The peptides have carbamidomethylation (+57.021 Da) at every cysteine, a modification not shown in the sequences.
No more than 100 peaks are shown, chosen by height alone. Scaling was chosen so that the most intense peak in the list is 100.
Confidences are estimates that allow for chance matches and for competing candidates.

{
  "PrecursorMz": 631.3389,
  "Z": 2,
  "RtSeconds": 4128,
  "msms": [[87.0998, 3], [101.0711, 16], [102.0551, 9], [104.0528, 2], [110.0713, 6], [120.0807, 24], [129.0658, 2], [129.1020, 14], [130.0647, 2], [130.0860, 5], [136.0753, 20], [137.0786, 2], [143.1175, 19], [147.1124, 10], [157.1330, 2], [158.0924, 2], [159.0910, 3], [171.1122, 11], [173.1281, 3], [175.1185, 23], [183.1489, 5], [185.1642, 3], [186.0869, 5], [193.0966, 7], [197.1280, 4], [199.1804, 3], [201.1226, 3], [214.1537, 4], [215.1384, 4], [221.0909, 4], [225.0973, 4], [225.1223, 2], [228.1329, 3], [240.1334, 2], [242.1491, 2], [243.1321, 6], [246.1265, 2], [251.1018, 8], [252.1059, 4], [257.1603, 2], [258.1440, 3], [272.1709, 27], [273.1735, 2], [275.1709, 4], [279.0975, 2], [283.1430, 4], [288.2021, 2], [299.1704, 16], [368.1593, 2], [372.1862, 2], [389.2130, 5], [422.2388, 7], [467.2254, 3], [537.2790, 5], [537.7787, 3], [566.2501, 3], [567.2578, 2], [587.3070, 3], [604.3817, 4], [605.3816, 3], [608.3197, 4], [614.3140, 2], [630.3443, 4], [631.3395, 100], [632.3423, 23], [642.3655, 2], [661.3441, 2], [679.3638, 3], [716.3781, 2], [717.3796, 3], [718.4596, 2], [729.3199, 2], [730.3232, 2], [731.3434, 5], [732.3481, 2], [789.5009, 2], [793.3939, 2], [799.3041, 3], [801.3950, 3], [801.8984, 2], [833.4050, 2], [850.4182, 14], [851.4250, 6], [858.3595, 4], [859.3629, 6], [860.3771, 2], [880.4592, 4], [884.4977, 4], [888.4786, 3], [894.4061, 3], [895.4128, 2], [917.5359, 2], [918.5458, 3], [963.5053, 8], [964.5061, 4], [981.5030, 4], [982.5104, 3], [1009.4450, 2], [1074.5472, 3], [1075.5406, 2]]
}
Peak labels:
* 147.1124 = y1+ +K
* 275.1709 = y2+ +Q
* 422.2388 = y3+ +F
* 608.3197 = y4+ +W
* 793.3939 = y6+ +NA
* 850.4182 = y7+ +G
* 963.5053 = y8+ +I
* 171.1122 = b2+ +GI
* 299.1704 = b3+ +Q
* 129.1020 = y1-H2O+
* 130.0860 = y1-NH3+
* 257.1603 = y2-H2O+
* 258.1440 = y2-NH3+
* 143.1175 = a2+
* 631.3395 = precursor++
* 101.0711 = imm(Q)
* 120.0807 = imm(F)
* 159.0910 = imm(W)
* 851.4250 = y7+ isotope
* 964.5061 = y8+ isotope
First choice: GIQIGNAWFQK
Match probability: 99%
Close rivals: n/a
Modified residues: none | Elemental formula: C59H88N16O15 | Calculated monoisotopic mass: 1260.6615 Da | Explained intensity: 44% | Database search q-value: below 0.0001

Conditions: Species: Nasonia vitripennis. Proteolysis: trypsin. The mass spectrometer was Q Exactive HF.